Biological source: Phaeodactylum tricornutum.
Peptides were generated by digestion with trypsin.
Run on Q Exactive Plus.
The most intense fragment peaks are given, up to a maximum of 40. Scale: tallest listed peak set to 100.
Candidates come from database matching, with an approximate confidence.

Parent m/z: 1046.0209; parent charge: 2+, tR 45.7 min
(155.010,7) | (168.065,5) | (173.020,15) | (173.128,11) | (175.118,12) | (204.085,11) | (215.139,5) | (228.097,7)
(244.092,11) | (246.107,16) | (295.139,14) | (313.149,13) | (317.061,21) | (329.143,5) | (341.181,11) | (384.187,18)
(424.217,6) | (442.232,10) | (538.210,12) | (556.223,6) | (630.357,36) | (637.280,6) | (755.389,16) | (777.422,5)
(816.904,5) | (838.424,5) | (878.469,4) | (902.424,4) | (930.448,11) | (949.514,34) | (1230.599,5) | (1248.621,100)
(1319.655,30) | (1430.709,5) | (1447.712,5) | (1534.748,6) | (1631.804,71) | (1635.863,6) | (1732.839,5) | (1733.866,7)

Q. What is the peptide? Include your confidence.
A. SASITPSQAPSDATFPSSAIR - 0.99

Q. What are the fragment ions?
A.
y1+	175.12
int IT	215.14
b3-H2O+	228.10
b3+	246.11
int PSQ-H2O	295.14
int PSQ	313.15
b4-H2O+	341.18
int PSQA	384.19
b5-H2O+	442.23
y6+	630.36
y7+	777.42
y8+	878.47
y9+	949.51
y12-H2O+	1230.60
y12+	1248.62
y13+	1319.66
y14+	1447.71
y15+	1534.75
y16+	1631.80
y17+	1732.84

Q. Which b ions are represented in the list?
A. b3.